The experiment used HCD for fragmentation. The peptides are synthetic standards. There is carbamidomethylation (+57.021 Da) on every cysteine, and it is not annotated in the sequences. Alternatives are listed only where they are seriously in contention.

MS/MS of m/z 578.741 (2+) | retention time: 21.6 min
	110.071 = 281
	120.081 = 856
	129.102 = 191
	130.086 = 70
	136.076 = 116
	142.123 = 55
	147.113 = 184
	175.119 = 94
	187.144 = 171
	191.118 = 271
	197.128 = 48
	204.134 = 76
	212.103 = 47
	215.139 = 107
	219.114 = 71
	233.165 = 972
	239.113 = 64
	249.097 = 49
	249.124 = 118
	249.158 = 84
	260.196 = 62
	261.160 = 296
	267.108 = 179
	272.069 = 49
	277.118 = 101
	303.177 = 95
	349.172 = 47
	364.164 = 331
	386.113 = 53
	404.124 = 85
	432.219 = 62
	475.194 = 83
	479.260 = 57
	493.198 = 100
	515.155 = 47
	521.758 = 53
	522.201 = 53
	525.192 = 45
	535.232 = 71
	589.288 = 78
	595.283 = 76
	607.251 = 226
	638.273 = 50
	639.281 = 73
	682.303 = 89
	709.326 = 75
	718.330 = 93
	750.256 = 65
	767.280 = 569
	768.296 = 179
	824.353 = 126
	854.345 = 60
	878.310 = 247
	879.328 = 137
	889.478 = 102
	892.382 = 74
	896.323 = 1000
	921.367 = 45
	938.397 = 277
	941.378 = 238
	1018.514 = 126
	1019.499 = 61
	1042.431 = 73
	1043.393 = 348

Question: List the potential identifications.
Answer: LFECNECGK (99%)

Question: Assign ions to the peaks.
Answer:
mz,ion
147.113,y1
204.134,y2
364.164,y3
607.251,y5
767.280,y6
896.323,y7
1043.393,y8
522.201,y8²⁺
261.160,b2
129.102,y1-H2O
130.086,y1-NH3
475.194,y4-H2O
750.256,y6-NH3
878.310,y7-H2O
233.165,a2
249.124,FE-CO internal
277.118,FE internal
386.113,ECN-H2O internal
404.124,ECN internal
120.081,imm(F)

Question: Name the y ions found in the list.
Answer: y1, y2, y3, y5, y6, y7 and y8.

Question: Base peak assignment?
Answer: m/z 896.323: y7, the last 7 residues (ECNECGK), charge 1+.